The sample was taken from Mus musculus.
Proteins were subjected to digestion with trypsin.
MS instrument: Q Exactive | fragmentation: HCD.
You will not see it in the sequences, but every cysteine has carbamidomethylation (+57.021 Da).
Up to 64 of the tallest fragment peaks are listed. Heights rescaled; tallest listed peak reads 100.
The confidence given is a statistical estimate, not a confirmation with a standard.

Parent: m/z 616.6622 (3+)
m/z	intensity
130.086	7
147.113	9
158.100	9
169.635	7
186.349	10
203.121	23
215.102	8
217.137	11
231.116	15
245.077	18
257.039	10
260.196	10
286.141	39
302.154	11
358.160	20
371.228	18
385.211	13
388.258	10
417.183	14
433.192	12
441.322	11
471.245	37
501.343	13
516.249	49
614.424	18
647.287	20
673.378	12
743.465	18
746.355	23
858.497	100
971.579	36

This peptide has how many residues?
The peptide has 16 residues.

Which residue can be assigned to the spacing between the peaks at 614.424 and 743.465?
The gap comes to 129.041. The residue that fits is glutamate (E), residue mass 129.043.

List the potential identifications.
MVVDAVMMLDELLQLK
Confidence in the match: 0.99

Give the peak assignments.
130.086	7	y1-NH3
147.113	9	y1
158.100	9	none
169.635	7	none
186.349	10	none
203.121	23	a2
215.102	8	int. VD
217.137	11	none
231.116	15	b2
245.077	18	int. DE
257.039	10	none
260.196	10	y2
286.141	39	int. VDA
302.154	11	int. AVM
358.160	20	int. LDE
371.228	18	y3-NH3
385.211	13	int. VVDA
388.258	10	y3
417.183	14	int. DAVM
433.192	12	int. AVMM
441.322	11	none
471.245	37	int. LDEL
501.343	13	y4
516.249	49	b5
614.424	18	y5
647.287	20	none
673.378	12	none
743.465	18	y6
746.355	23	b7
858.497	100	y7
971.579	36	y8

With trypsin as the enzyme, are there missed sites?
No site was missed.